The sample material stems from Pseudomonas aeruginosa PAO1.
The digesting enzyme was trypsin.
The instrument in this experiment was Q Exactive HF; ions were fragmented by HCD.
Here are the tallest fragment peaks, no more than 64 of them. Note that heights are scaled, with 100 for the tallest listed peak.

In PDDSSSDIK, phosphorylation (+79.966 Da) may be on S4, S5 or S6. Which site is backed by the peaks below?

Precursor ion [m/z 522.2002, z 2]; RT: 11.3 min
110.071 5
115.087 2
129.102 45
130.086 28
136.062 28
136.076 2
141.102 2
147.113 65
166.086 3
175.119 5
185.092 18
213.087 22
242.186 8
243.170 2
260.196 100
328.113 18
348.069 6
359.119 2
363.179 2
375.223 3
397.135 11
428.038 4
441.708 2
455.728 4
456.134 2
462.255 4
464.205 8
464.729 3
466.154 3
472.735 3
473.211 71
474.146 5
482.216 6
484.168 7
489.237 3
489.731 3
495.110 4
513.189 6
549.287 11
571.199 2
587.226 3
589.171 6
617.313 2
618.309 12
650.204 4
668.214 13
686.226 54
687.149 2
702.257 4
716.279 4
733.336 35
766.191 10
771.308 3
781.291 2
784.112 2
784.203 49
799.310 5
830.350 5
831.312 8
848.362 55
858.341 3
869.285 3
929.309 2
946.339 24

S4 carries the modification: PDDS(ph)SSDIK. Ion(s) b4 at 495.110 and y5 at 549.287: match for S4, no match for S5. The site that agrees with y4 at 462.255, b4 at 495.110 and y5 at 549.287 is S4 and not S6.

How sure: 99%
Peak labels: y1 (147.113), y2 (260.196), y3 (375.223), y4 (462.255), y5 (549.287), y6 (716.279), y7 (831.312), y8 (946.339), b2 (213.087), b3 (328.113), b4 (495.110), b7 (784.203), y1-H2O (129.102), y1-NH3 (130.086), y2-H2O (242.186), y2-NH3 (243.170), y6-H3PO4 (618.309), y7-H3PO4 (733.336), y8-H3PO4 (848.362), y8-NH3 (929.309), b4-H3PO4 (397.135), b5-H3PO4 (484.168), b6-H3PO4 (571.199), b7-H3PO4 (686.226), b7-H2O (766.191), b8-H3PO4 (799.310), a2 (185.092), p-H3PO4++ (473.211), p-H2O++ (513.189)